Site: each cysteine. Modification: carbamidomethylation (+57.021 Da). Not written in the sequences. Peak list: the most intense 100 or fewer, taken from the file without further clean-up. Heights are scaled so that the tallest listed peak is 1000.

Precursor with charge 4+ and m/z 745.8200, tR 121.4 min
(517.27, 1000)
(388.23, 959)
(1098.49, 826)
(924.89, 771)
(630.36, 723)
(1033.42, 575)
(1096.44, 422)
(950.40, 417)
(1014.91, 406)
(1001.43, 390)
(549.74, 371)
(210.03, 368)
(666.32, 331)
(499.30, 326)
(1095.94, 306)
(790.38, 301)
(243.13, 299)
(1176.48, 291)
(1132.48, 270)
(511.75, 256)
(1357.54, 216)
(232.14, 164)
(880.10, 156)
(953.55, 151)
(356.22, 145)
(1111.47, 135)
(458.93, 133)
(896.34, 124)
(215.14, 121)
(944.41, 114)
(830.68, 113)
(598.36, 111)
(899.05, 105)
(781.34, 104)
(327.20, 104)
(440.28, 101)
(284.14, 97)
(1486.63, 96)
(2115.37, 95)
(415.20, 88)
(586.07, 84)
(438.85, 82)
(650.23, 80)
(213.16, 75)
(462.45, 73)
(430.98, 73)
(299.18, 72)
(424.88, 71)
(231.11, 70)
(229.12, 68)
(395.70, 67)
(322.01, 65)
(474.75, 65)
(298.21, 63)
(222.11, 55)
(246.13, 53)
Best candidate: MGVFGHMSGEVPWAHCDEYCLEGVGR
Conf.: 90%
Precursor mass error: -1.7 ppm; Bond coverage: 11 of 25; Organism: Caenorhabditis elegans
Ion assignments: 517.27 (y5), 388.23 (y4), 924.89 (y15^2), 630.36 (y6), 1033.42 (b10), 1096.44 (b19^2 isotope), 950.40 (y25^3), 1095.94 (b19^2), 790.38 (y7), 243.13 (LE internal), 1176.48 (y20^2), 1132.48 (b11), 1357.54 (y11), 232.14 (y2), 215.14 (LE-CO internal), 284.14 (PW internal), 1486.63 (b14), 229.12 (EV internal), 395.70 (y7^2)

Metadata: The biological material was derived from Caenorhabditis elegans. The digest was prepared with trypsin. Spectrometer: Q Exactive.